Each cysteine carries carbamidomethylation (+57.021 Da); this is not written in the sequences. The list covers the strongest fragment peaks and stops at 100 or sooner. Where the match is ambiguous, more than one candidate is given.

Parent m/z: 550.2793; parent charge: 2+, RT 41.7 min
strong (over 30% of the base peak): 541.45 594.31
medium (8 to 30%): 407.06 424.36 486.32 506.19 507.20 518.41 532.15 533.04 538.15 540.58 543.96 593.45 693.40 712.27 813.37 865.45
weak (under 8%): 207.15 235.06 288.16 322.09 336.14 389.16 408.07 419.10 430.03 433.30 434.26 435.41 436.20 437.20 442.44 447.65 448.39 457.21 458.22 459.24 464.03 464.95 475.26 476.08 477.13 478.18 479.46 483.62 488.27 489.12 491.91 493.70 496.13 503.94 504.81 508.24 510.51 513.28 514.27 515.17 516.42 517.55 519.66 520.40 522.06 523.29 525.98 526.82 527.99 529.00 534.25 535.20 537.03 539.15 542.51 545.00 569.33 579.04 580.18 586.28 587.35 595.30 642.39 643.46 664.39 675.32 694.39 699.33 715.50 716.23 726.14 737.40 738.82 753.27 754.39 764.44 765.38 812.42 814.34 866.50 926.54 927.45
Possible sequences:
  YATAVSANFR	99%
Modified residues: none
Calculated monoisotopic mass: 1098.5458 Da
Error: -1.6 ppm
Explained intensity: 46%
Cleavages seen: 7 of 9
Protein match: Succinate dehydrogenase flavoprotein subunit (sdhA, P0AC43)
Residues: 524-533
Organism: Escherichia coli
Precursor neutral mass: 1098.544 Da
Cleavage: one end was not made by the enzyme
Marked peaks:
y2	322.09
y3	436.20
y5	594.31
y6	693.40
y7	764.44
y8	865.45
b2	235.06
b3	336.14
b4	407.06
b5	506.19
b6	593.45
b7	664.39
y8-H2O^2	424.36
b4-H2O	389.16
b5-H2O	488.27
a2	207.15
precursor-H2O^2	541.45
b4 iso1	408.07
y3 iso1	437.20
b5-H2O iso1	489.12
y5 iso1	595.30
y6 iso1	694.39
y7 iso1	765.38
y8 iso1	866.50

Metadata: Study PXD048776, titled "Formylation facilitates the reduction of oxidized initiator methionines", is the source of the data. The biological material was derived from Escherichia coli. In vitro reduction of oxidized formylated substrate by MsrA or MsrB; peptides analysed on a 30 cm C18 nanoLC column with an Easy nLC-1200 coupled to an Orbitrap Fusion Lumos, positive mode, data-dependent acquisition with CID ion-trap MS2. Conditions of this sample: method: C18 nanoLC, Orbitrap Fusion Lumos, positive mode, DDA CID. The peptides result from digestion with trypsin. Peptides were fragmented with CID. Fragment m/z values are accurate only to about 0.5.